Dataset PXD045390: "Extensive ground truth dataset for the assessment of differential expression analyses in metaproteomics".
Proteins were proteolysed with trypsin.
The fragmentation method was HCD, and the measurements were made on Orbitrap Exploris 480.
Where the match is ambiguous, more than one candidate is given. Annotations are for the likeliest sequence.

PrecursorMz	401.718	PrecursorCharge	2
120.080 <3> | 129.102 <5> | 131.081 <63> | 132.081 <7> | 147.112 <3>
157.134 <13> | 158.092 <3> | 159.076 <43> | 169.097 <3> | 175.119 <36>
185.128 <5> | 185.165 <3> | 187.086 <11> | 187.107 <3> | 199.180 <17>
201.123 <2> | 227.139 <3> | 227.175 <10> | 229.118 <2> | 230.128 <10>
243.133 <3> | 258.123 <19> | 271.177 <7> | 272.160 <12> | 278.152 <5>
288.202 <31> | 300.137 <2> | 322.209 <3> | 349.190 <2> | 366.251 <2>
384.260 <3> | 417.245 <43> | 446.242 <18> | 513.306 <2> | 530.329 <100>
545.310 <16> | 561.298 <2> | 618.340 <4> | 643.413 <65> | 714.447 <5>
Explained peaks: 129.102 -> y(1)-H2O | 147.112 -> y(1) | 230.128 -> a(2) | 258.123 -> b(2) | 278.152 -> y(2) | 349.190 -> y(3) | 446.242 -> y(4) | 545.310 -> y(5)
First choice: AWVPAMK
P(correct): 0.90
Modified residues: none; Cleavages seen: 5 of 6; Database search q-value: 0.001; Measured neutral mass: 801.421 Da; Stretches of unproven order: A1-W2